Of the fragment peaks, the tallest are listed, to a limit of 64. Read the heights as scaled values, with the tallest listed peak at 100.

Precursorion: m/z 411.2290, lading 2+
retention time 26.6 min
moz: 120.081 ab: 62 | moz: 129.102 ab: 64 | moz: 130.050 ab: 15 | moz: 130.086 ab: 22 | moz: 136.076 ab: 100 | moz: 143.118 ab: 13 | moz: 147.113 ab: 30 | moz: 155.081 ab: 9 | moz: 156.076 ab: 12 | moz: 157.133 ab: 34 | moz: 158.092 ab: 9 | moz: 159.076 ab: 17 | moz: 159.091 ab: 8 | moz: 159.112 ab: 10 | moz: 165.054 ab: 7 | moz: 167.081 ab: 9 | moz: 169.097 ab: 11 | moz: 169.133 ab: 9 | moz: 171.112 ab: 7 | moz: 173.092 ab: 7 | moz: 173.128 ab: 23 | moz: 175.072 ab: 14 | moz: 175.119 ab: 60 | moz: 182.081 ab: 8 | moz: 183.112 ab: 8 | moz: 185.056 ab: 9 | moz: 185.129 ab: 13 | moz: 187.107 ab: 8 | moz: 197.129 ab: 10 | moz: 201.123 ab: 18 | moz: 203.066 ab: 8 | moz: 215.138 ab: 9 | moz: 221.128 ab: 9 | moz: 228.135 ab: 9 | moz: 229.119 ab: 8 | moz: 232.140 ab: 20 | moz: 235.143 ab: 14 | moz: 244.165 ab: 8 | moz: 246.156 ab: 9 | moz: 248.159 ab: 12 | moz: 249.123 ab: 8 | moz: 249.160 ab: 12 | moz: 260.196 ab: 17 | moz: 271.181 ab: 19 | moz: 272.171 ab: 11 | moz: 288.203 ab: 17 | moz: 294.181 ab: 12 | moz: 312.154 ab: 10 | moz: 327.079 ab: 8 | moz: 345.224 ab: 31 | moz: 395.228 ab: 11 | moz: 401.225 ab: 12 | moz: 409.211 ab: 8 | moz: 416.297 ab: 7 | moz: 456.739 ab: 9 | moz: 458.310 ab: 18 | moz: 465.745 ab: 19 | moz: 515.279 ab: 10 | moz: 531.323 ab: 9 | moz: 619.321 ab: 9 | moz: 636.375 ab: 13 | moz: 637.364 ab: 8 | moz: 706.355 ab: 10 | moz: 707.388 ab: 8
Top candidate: EAYLIGR
How sure: fairly high
Mods: none
Matched intensity: 24%
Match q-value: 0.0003
Measured neutral mass: 820.443 Da
Stretches of unproven order: E1-Y3
Labelled peaks:
175.119,y1
232.140,y2
345.224,y3
458.310,y4
158.092,y1-NH3
173.092,a2
136.076,imm(Y)

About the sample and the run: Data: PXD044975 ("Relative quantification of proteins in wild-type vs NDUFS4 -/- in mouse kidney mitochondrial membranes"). Biological source: Mus musculus. Recorded for this sample: material: kidney mitochondrial membranes; genotype: Ndufs4 knockout (-/-); health: Leigh syndrome model; time: age 4-5 weeks. The digest was prepared with trypsin. Mass spectrometer Q Exactive HF, fragmentation HCD.